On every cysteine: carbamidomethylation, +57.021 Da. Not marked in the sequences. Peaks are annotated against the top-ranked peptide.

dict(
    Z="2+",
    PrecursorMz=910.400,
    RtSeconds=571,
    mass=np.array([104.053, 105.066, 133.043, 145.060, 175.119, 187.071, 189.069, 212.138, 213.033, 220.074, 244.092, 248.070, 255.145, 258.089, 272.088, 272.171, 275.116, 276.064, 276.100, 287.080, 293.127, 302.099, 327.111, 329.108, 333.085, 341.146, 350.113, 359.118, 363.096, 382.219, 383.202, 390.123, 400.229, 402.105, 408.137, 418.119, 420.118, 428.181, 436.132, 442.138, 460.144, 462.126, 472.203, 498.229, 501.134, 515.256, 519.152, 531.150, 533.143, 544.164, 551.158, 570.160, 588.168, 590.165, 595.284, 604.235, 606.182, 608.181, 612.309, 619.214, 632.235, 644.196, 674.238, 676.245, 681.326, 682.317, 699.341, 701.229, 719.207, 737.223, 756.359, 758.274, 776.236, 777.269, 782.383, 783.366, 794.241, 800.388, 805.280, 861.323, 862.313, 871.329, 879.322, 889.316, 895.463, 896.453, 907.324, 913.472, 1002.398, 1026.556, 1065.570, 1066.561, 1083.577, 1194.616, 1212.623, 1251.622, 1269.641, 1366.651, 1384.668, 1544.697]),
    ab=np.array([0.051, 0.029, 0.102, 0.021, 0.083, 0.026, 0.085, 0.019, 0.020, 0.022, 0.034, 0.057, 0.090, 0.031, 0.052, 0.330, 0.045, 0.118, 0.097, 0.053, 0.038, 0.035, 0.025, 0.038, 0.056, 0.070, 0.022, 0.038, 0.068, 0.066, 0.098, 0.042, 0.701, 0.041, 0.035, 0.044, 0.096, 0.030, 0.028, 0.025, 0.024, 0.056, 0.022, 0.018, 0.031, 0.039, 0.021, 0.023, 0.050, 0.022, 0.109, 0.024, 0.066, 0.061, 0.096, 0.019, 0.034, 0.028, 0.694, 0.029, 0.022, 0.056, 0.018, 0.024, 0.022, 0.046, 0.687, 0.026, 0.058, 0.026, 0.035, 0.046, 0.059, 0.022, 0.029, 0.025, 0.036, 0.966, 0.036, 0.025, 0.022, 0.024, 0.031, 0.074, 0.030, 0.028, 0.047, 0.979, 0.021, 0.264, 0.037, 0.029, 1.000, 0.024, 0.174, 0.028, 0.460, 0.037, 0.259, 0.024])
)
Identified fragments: 175.12: y1, 272.17: y2, 400.23: y3, 515.26: y4, 612.31: y5, 699.34: y6, 800.39: y7, 913.47: y8, 1026.56: y9, 1083.58: y10, 1212.62: y11, 1269.64: y12, 1384.67: y13, 1544.70: y14, 189.07: b2, 276.10: b3, 436.13: b4, 551.16: b5, 608.18: b6, 737.22: b7, 794.24: b8, 907.32: b9, 255.15: y2-NH3, 382.22: y3-H2O, 383.20: y3-NH3, 498.23: y4-NH3, 595.28: y5-NH3, 681.33: y6-H2O, 682.32: y6-NH3, 782.38: y7-H2O, 783.37: y7-NH3, 895.46: y8-H2O, 896.45: y8-NH3, 1065.57: y10-H2O, 1066.56: y10-NH3, 1194.62: y11-H2O, 1251.62: y12-H2O, 1366.65: y13-H2O, 258.09: b3-H2O, 418.12: b4-H2O, 533.14: b5-H2O, 590.17: b6-H2O, 719.21: b7-H2O, 776.24: b8-H2O, 889.32: b9-H2O, 1002.40: b10-H2O, 408.14: a4, 145.06: internal GS, 187.07: internal GE, 220.07: internal SC-CO, 244.09: internal DQ, 248.07: internal SC, 276.06: internal CD, 302.10: internal DGE, 333.09: internal CDG, 341.15: internal PDQ, 359.12: internal DGEG, 363.10: internal SCD, 420.12: internal GSCD, 462.13: internal CDGE, 104.05: imm M, 133.04: imm C(cam)
Call: MGSCDGEGLLTSPDQPR, probability 0.99
Modifications: only the fixed ones | Elemental formula: C72H118N22O29S2 | Calculated monoisotopic mass: 1818.7876 Da | Matched intensity: 89% | Observed mass: 1818.785 Da | Stretches of unproven order: M1-G2

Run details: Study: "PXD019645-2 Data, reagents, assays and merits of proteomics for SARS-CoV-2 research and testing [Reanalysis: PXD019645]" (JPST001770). The protease here was trypsin. MS/MS acquired on Orbitrap Fusion Lumos.